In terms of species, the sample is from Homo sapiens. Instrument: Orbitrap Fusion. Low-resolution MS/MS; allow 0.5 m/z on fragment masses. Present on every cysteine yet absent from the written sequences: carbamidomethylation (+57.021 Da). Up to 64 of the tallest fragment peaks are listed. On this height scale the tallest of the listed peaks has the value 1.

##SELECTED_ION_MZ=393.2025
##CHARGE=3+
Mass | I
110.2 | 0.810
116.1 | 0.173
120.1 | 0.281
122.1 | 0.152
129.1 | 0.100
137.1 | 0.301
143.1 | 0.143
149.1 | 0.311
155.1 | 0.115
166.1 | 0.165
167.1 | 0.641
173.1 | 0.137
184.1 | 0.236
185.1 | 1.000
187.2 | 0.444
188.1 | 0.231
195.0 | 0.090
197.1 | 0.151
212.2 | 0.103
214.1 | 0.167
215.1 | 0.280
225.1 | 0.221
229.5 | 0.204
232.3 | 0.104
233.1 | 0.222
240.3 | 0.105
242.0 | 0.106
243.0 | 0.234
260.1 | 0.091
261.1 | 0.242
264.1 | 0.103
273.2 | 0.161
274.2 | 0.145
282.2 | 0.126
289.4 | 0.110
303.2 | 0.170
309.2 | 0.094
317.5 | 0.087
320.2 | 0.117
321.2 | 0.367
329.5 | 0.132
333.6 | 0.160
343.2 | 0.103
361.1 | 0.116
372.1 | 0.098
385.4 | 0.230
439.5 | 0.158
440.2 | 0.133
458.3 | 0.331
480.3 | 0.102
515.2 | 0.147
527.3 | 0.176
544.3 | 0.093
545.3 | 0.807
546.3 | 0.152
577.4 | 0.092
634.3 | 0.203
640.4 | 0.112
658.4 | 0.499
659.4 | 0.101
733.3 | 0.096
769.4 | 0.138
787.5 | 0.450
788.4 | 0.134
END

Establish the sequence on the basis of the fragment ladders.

The precursor is at m/z 393.2025, its charge is 3+, and its neutral mass is 1176.586 Da.

y ladder (C-terminus first), start = water + proton (19.018):
y 185.1: +166.1 = a stretch that the mass alone does not identify
y 321.2: +136.1 = a stretch that the mass alone does not identify
y 458.3: +137.1 = H
y 545.3: +87.0 = S
y 658.4: +113.1 = L/I
y 787.5: +129.1 = E
From the end of the y ladder to the whole peptide (MH+): 390.1 = a stretch that the mass alone does not identify

That gives <390.1>ELSH<136.1><166.1>; these steps do not settle the rest. L stands for leucine or isoleucine, which have the same mass.

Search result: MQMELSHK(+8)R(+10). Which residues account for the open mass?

MQM accounts for the 390.1 gap (calc. 390.140).
K(+8) accounts for the 136.1 gap (calc. 136.109).
R(+10) accounts for the 166.1 gap (calc. 166.109).
Peptide mass: 1176.586 Da (calculated).

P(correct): 99%
Matched peaks: 185.1 y1 | 321.2 y2 | 458.3 y3 | 545.3 y4 | 273.2 y4++ | 658.4 y5 | 787.5 y6 | 260.1 b2 | 167.1 y1-H2O | 303.2 y2-H2O | 440.2 y3-H2O | 110.2 immonium H | 546.3 y4 isotope | 659.4 y5 isotope | 788.4 y6 isotope